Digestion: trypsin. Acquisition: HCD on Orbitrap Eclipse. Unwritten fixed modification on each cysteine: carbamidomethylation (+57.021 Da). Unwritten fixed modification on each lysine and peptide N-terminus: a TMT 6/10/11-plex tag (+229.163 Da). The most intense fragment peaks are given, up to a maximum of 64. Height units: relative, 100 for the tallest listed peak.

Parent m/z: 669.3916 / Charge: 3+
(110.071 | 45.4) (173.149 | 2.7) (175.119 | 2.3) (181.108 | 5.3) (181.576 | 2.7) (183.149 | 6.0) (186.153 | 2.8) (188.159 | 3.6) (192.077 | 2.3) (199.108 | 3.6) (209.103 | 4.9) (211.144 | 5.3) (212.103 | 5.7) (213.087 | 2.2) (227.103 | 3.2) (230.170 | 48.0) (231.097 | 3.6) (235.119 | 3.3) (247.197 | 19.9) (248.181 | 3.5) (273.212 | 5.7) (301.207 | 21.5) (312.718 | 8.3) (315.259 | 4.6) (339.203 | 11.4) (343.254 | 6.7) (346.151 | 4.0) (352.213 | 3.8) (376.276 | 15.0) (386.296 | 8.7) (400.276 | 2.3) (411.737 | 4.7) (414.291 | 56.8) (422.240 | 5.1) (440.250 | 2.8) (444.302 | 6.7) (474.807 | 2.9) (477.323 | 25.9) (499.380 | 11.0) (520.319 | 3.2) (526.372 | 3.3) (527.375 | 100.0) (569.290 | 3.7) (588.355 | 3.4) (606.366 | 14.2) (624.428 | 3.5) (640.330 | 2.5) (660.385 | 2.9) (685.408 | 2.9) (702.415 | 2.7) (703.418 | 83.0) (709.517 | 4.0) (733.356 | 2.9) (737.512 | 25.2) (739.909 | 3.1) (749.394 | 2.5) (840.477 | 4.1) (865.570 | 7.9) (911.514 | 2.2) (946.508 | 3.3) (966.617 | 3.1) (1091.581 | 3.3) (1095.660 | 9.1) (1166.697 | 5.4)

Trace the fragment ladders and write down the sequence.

The precursor ion at m/z 669.3916 carries charge 3+, so its neutral mass is 2005.153 Da.

In the y series, reading runs from the C-terminus and begins at water plus a proton (19.018):
y1 376.276: +357.258 = K(+229.16)
y2 477.323: +101.047 = T
y3 606.366: +129.043 = E
y4 703.418: +97.052 = P
y5 840.477: +137.059 = H
y6 911.514: +71.037 = A
How far from the last y ion to MH+? 1094.65 = an unresolved gap

From the N-terminus, the b series, with one proton (1.007) as its origin:
b1 301.207: +300.200 = A with the terminal +229.16
b2 414.291: +113.084 = L/I
b3 527.375: +113.084 = L/I
b4 624.428: +97.053 = P
b5 737.512: +113.084 = L/I
b6 865.570: +128.058 = Q
b7 966.617: +101.047 = T
b8 1095.660: +129.043 = E
b9 1166.697: +71.037 = A

So the match is ALIPLQTEAHPETK, and its mass works out to 2005.161 Da. The masses do not tell L from I, so that choice is not read from the ladders.

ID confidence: very high, 99%
What each peak is:
110.071	immonium H
181.108	int AH-CO
183.149	int IP-CO
199.108	int PE-CO
209.103	int AH
211.144	int IP
213.087	int TE-H2O
227.103	int PE
230.170	whole tag
231.097	int TE
235.119	int HP
273.212	a1
301.207	b1
339.203	int PLQ
352.213	y4²⁺
376.276	y1
386.296	a2
411.737	y5-H2O²⁺
414.291	b2
440.250	int PLQT
477.323	y2
499.380	a3
527.375	b3
569.290	int PLQTE
588.355	y3-H2O
606.366	y3
624.428	b4
640.330	int PLQTEA
685.408	y4-H2O
703.418	y4
709.517	a5
737.512	b5
840.477	y5
865.570	b6
911.514	y6
966.617	b7
1095.660	b8
1166.697	b9